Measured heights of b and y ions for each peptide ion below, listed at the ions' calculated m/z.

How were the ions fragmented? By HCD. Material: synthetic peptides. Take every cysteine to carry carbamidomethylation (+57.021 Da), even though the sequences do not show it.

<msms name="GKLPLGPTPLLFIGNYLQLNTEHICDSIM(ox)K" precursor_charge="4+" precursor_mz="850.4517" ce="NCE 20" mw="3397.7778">
<Mz>1026.480 859.416 674.424 617.882 841.487 802.874 997.969 1083.022 1156.556 940.948 722.350 1234.756 1087.687 186.124 544.347 702.934 738.845 771.373 682.303 974.603 764.466 898.029 299.208 759.956 509.345 1019.465 494.264 487.805 1034.200 1213.098 879.113 809.068 566.366 962.059 625.281 1347.840 147.113 964.154 627.634 573.280 1404.861 294.148</Mz>
<RelativeIntensity>1.00 0.45 0.39 0.30 0.26 0.26 0.26 0.22 0.20 0.18 0.18 0.15 0.15 0.15 0.13 0.13 0.12 0.11 0.11 0.07 0.07 0.06 0.06 0.05 0.05 0.05 0.04 0.04 0.04 0.03 0.03 0.03 0.03 0.03 0.03 0.02 0.02 0.02 0.02 0.02 0.02 0.02</RelativeIntensity>
<annotation>"y17^2+" "y14^2+" "b13^2+" "b12^2+" "b16^2+" "y13^2+" "y16^2+" "y18^2+" "y19^2+" "y15^2+" "y18^3+" "b12" "b11" "b2" "b11^2+" "b14^2+" "y12^2+" "y19^3+" "y11^2+" "b10" "b8" "b17^2+" "b3" "b15^2+" "b5" "y8" "y4" "b10^2+" "y27^3+" "y20^2+" "y22^3+" "y20^3+" "b6" "b18^2+" "y10^2+" "b13" "y1" "y25^3+" "y15^3+" "y14^3+" "b14" "y2"</annotation>
</msms>

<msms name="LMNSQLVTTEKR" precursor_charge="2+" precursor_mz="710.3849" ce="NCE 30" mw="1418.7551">
<Mz>733.420 846.504 634.352 1175.638 588.323 653.843 1061.595 974.563 245.132 303.214 533.304 175.119 574.265 531.301 359.175 446.207 687.349</Mz>
<RelativeIntensity>1.00 0.96 0.84 0.61 0.60 0.47 0.44 0.35 0.34 0.25 0.21 0.20 0.16 0.15 0.14 0.07 0.05</RelativeIntensity>
<annotation>"y6" "y7" "y5" "y10" "y10^2+" "y11^2+" "y9" "y8" "b2" "y2" "y4" "y1" "b5" "y9^2+" "b3" "b4" "b6"</annotation>
</msms>

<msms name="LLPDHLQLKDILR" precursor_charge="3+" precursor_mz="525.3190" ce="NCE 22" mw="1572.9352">
<Mz>674.391 227.175 568.351 625.864 730.933 516.314 401.287 499.821 175.119 644.409 1173.663 587.335 885.552 998.636 689.398 757.493 643.877 443.279 322.708</Mz>
<RelativeIntensity>1.00 0.16 0.04 0.01 0.01 0.01 0.01 0.01 0.01 0.01 0.01 0.01 0.01 0.01 0.01 0.01 0.01 0.01 0.01</RelativeIntensity>
<annotation>"y11^2+" "b2" "y9^2+" "y10^2+" "y12^2+" "y4" "y3" "y8^2+" "y1" "y5" "b10" "b10^2+" "y7" "y8" "b6" "y6" "b11^2+" "y7^2+" "y5^2+"</annotation>
</msms>

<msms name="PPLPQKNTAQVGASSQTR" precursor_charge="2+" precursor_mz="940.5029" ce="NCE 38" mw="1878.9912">
<Mz>786.908 1219.603 308.197 1572.809 706.348 1105.560 1004.512 195.113 933.475 805.416 1347.698 175.119 661.403 674.352 891.977 578.289 405.250 843.450 649.326 491.257 533.308 1075.589 276.167 538.298</Mz>
<RelativeIntensity>1.00 0.85 0.84 0.80 0.66 0.60 0.55 0.48 0.45 0.42 0.39 0.26 0.24 0.23 0.17 0.16 0.16 0.15 0.14 0.12 0.11 0.06 0.05 0.04</RelativeIntensity>
<annotation>"y15^2+" "y12" "b3" "y15" "y7" "y11" "y10" "b2" "y9" "y8" "y13" "y1" "b6" "y13^2+" "y17^2+" "y5" "b4" "y16^2+" "y6" "y4" "b5" "b10" "y2" "b10^2+"</annotation>
</msms>

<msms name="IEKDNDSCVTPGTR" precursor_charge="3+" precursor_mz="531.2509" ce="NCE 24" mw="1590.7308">
<Mz>430.241 581.756 675.309 630.357 215.624 481.698 266.148 739.831 962.388 243.134 790.388 395.697 401.682 1061.457 802.358 715.326 175.119 439.213 333.188 315.682</Mz>
<RelativeIntensity>1.00 0.37 0.30 0.30 0.24 0.22 0.22 0.15 0.11 0.10 0.08 0.07 0.06 0.06 0.05 0.05 0.04 0.04 0.03 0.03</RelativeIntensity>
<annotation>"y4" "b10^2+" "y12^2+" "y6" "y4^2+" "b8^2+" "y5^2+" "y13^2+" "b8" "b2" "y7" "y7^2+" "b7^2+" "b9" "b7" "b6" "y1" "y8^2+" "y3" "y6^2+"</annotation>
</msms>

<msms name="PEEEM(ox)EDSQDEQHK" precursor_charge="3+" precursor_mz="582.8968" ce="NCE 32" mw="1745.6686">
<Mz>656.300 871.390 227.103 485.188 632.223 761.266 876.293 284.172 356.145 784.358 986.417 436.199 541.273 147.113 825.315 631.751</Mz>
<RelativeIntensity>1.00 0.48 0.45 0.44 0.43 0.39 0.38 0.37 0.35 0.32 0.32 0.29 0.28 0.21 0.19 0.17</RelativeIntensity>
<annotation>"y5" "y7" "b2" "b4" "b5" "b6" "b7" "y2" "b3" "y6" "y8" "y7^2+" "y4" "y1" "y13^2+" "y10^2+"</annotation>
</msms>

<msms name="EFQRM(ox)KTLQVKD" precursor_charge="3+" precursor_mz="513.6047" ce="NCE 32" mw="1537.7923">
<Mz>262.140 134.045 703.385 703.398 602.351 639.337 589.803 361.208 489.267 631.848 567.819 525.774 836.408 277.118 708.313 705.382 561.278</Mz>
<RelativeIntensity>1.00 0.61 0.39 0.39 0.38 0.37 0.34 0.31 0.31 0.30 0.19 0.16 0.14 0.13 0.13 0.11 0.10</RelativeIntensity>
<annotation>"y2" "y1" "b11^2+" "y6" "y5" "b10^2+" "b9^2+" "y3" "y4" "y10^2+" "y9^2+" "b8^2+" "b6" "b2" "b5" "y11^2+" "b4"</annotation>
</msms>

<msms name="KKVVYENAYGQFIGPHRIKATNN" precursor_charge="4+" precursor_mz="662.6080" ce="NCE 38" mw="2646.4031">
<Mz>129.102 133.061 554.305 1107.602 776.921 684.381 932.520 247.104 525.794 610.847 455.334 1050.580 257.197 356.266 858.452 861.483 747.440 816.469 547.283 348.151 799.422 431.245 748.410 618.397 1220.686 660.367 419.188 228.171 466.764 640.835</Mz>
<RelativeIntensity>1.00 0.48 0.37 0.36 0.26 0.23 0.22 0.21 0.21 0.20 0.15 0.15 0.15 0.14 0.12 0.12 0.11 0.11 0.10 0.09 0.08 0.08 0.08 0.08 0.07 0.07 0.06 0.04 0.04 0.03</RelativeIntensity>
<annotation>"b2^2+" "y1" "y10^2+" "y10" "y14^2+" "y12^2+" "b8" "y2" "y9^2+" "y11^2+" "b4" "y9" "b2" "b3" "y15^2+" "b7" "b6" "y7" "y5" "y3" "b14^2+" "b7^2+" "y13^2+" "b5" "y11" "y6" "y4" "b4^2+" "b8^2+" "b11^2+"</annotation>
</msms>

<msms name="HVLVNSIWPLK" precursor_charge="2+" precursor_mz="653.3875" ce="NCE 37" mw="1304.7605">
<Mz>357.250 237.135 147.113 543.329 650.362 1069.641 260.197 350.219 763.446 857.488 449.287 949.525 563.330</Mz>
<RelativeIntensity>1.00 0.96 0.62 0.44 0.28 0.25 0.22 0.20 0.19 0.16 0.12 0.11 0.11</RelativeIntensity>
<annotation>"y3" "b2" "y1" "y4" "b6" "y9" "y2" "b3" "b7" "y7" "b4" "b8" "b5"</annotation>
</msms>

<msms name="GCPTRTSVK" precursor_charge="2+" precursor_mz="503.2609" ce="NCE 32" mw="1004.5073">
<Mz>788.462 394.735 147.113 218.059 859.409 474.750 691.410 246.181 673.309 434.261</Mz>
<RelativeIntensity>1.00 0.51 0.39 0.26 0.12 0.09 0.04 0.02 0.02 0.01</RelativeIntensity>
<annotation>"y7" "y7^2+" "y1" "b2" "b8" "y8^2+" "y6" "y2" "b6" "y4"</annotation>
</msms>

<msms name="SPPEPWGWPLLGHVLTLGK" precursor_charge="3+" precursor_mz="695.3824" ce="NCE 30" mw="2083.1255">
<Mz>837.480 1147.720 185.092 950.528 824.499 574.364 411.187 937.583 204.134 282.145 531.350 418.266 695.914 1390.821 630.419 469.295 384.242 317.218 767.477 788.954 667.403 902.001 1333.799 1050.667 751.341 412.753 147.113 694.320 1673.953 999.054</Mz>
<RelativeIntensity>1.00 0.78 0.68 0.65 0.35 0.32 0.29 0.15 0.14 0.12 0.11 0.11 0.10 0.10 0.10 0.09 0.08 0.07 0.07 0.07 0.07 0.06 0.06 0.06 0.05 0.05 0.04 0.03 0.02 0.01</RelativeIntensity>
<annotation>"y15^2+" "y11" "b2" "y17^2+" "y8" "y11^2+" "b4" "y9" "y2" "b3" "y5" "y4" "y13^2+" "y13" "y6" "y9^2+" "y7^2+" "y3" "y7" "y14^2+" "y12^2+" "y16^2+" "y12" "y10" "b7" "y8^2+" "y1" "b6" "y15" "y18^2+"</annotation>
</msms>

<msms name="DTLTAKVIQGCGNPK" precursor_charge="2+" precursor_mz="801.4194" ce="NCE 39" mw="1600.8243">
<Mz>244.166 217.082 873.425 632.282 147.113 972.493 729.414 760.341 431.214 1100.588 1171.625 358.208 330.166 1272.673 415.230 575.261</Mz>
<RelativeIntensity>1.00 0.50 0.48 0.46 0.38 0.35 0.31 0.31 0.24 0.22 0.11 0.10 0.09 0.09 0.08 0.06</RelativeIntensity>
<annotation>"y2" "b2" "y8" "y6" "y1" "y9" "b7" "y7" "b4" "y10" "y11" "y3" "b3" "y12" "y4" "y5"</annotation>
</msms>